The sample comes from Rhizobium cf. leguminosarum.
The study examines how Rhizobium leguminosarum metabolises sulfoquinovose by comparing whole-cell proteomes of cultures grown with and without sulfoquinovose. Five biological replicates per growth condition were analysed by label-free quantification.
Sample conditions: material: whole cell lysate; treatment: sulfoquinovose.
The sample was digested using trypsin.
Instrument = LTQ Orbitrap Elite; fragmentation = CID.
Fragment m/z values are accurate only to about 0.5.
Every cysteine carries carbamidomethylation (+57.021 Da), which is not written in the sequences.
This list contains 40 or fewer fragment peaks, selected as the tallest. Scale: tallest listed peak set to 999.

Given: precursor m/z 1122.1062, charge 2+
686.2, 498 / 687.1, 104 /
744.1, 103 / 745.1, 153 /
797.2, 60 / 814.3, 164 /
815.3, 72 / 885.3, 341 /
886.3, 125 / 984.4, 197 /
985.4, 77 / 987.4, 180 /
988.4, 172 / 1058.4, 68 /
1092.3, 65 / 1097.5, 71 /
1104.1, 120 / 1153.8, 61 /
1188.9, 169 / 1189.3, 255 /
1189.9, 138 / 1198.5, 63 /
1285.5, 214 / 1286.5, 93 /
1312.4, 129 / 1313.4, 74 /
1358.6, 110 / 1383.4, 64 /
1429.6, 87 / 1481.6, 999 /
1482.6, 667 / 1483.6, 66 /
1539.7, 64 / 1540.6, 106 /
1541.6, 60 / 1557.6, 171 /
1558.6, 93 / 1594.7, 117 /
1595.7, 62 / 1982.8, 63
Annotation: y6 = 686.2, y7 = 814.3, y8 = 885.3, y9 = 984.4, y10 = 1097.5, y11 = 1198.5, y12 = 1285.5, y14 = 1481.6, y15 = 1594.7, b14 = 1358.6, b15 = 1429.6, b16 = 1557.6, y7-NH3 = 797.2, b8-H2O = 744.1, b8-NH3 = 745.1, b16-H2O = 1539.7, b16-NH3 = 1540.6, y6 isotope = 687.1, y7 isotope = 815.3, y8 isotope = 886.3, y9 isotope = 985.4, y12 isotope = 1286.5, y14 isotope = 1482.6, b16-NH3 isotope = 1541.6, b16 isotope = 1558.6, y15 isotope = 1595.7
Best candidate: YGGVANSLPVSTLVAQPVLDSR (confidence 0.90)
Mods: none
Molecular formula: C99H163N27O32
Monoisotopic mass: 2242.1957 Da
Precursor mass error: +0.9 ppm
Cleavages seen: 9 of 21
Source protein: GCN5 family acetyltransferase (A4U53_20065, A0A179BSQ5)
Protein positions: 127-148
Precursor neutral mass: 2242.198 Da
Residues the ladder does not order: Y1-S7, P9-V10, P17-R22